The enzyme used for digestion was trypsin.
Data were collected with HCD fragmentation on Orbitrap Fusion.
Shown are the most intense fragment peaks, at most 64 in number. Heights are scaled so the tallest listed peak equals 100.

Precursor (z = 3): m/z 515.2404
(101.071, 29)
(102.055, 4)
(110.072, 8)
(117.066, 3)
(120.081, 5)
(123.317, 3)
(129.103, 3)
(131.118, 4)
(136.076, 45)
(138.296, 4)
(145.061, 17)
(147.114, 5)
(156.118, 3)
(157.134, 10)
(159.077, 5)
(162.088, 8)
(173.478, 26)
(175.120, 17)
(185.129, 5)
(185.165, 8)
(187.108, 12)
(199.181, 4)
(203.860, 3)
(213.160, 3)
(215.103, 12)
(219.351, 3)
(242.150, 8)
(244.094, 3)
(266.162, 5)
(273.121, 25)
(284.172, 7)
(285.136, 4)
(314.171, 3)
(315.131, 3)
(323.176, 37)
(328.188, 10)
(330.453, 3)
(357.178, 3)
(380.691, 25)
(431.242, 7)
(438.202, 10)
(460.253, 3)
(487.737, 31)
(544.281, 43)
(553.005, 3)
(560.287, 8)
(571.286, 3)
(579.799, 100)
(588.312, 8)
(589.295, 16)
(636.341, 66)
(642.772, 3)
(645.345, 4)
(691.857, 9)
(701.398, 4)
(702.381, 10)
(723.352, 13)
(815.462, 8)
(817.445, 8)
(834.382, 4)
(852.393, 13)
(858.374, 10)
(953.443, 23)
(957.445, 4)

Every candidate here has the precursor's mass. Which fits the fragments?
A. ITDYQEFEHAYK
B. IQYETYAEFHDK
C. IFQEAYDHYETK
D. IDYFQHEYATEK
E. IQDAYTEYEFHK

The peptide is IQDAYTEYEFHK (E). A count of matched b and y ions gives 1 for A, 2 for B, 2 for C, 1 for D and 9 for E.

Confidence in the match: almost certain, 99%
Fragment ions: 101.07: imm(Q); 102.06: imm(E); 110.07: imm(H); 120.08: imm(F); 129.10: y1-H2O; 136.08: imm(Y); 147.11: y1; 242.15: b2; 266.16: y2-H2O; 284.17: y2; 357.18: b3; 431.24: y3; 560.29: y4; 723.35: y5; 834.38: y6-H2O; 852.39: y6; 953.44: y7